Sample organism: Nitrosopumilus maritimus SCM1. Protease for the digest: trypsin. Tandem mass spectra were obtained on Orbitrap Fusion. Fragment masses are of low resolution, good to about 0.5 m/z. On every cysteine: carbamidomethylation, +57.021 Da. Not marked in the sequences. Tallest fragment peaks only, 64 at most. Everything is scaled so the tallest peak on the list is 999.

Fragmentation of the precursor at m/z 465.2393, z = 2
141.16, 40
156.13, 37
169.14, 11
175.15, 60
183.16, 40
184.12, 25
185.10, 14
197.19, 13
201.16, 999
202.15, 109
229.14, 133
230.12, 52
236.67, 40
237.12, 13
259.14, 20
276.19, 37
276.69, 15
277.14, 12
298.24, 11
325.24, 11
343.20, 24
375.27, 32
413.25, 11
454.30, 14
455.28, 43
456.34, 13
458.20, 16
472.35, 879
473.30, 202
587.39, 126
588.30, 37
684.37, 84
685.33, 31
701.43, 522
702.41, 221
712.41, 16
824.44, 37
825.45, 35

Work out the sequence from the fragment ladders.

The neutral mass of the precursor (m/z 465.2393, 2+) is 928.464 Da.

y series, C-terminal end first, starting from the mass of water plus a proton (19.018):
y1 175.15: +156.13 = R
y2 276.19: +101.04 = T
y3 375.27: +99.08 = V
y4 472.35: +97.08 = P
y5 587.39: +115.04 = D
y6 701.43: +114.04 = N
From the final y ion to the whole peptide (MH+): 228.04 = a gap (could be D + L/I, or E + V, or M + P, or N + N, in either order)

b series, N-terminal residue first, counted from a proton (1.007):
b2 229.14: +228.13 = a gap (could be D + L/I, or E + V, or M + P, or N + N, in either order)
b3 343.20: +114.06 = N
b4 458.20: +115.00 = D

These steps get as far as [228.13 Da]NDPVTR, leaving the gaps open.

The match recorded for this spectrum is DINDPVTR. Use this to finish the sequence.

DI weighs 228.111, for the gap of 228.13.
The whole peptide comes to 928.461 Da, against 928.464 measured.

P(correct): 99%
Peaks accounted for: 175.15: y1 | 201.16: a2 | 229.14: b2 | 236.67: y4^2 | 259.14: y2-NH3 | 276.19: y2 | 343.20: b3 | 375.27: y3 | 455.28: y4-NH3 | 456.34: y4-NH3 13C | 458.20: b4 | 472.35: y4 | 473.30: y4 13C | 587.39: y5 | 588.30: y5 13C | 684.37: y6-NH3 | 685.33: y6-NH3 13C | 701.43: y6 | 702.41: y6 13C